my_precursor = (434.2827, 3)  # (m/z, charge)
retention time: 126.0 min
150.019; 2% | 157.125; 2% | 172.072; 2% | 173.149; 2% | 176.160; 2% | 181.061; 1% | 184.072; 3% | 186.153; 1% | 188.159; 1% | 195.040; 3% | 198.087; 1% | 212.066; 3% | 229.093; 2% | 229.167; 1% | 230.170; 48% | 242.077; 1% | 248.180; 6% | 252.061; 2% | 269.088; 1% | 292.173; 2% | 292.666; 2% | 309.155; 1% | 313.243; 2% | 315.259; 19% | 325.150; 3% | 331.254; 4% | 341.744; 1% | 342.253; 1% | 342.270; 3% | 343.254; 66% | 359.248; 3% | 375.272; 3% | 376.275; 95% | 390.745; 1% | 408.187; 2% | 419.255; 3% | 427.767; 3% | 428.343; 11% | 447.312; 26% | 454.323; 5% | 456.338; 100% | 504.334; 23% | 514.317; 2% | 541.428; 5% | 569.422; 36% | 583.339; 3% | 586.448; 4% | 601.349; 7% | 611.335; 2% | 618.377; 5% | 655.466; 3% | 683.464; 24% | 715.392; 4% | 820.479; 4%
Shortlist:
1. (+229.16)-LLLNNGAK(+229.16) (prob. 0.99)
PTMs: a TMT 6/10/11-plex tag on the N-terminus and a TMT 6/10/11-plex tag on K8
Chemical formula: C53[13C]8H107N13[15N]2O15
Calculated monoisotopic mass: 1299.8280 Da
Share of listed intensity explained: 85%
Backbone bonds with an ion: 7 of 7
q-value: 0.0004
Protein: Aldo-keto reductase family 1 member B1 (AKR1B1, P15121)
Organism: Homo sapiens
Residues whose order the peaks leave open: none
Assignments: 376.28 = y1, 447.31 = y2, 504.33 = y3, 618.38 = y4, 343.25 = b1, 456.34 = b2, 569.42 = b3, 683.46 = b4, 359.25 = y1-NH3, 601.35 = y4-NH3, 715.39 = y5-NH3, 315.26 = a1, 428.34 = a2, 541.43 = a3, 655.47 = a4, 172.07 = internal NG, 229.09 = internal NN, 230.17 = cleaved tag

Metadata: Sample species: Homo sapiens. Sample conditions: material: lung tissue; clinical group: never-smoker lung adenocarcinoma without EGFR or ALK alteration; extract: tryptic peptides, high-pH reversed-phase fraction, global proteome; fraction: 5. Digestion protease: trypsin. Recorded with HCD fragmentation (instrument: Q Exactive).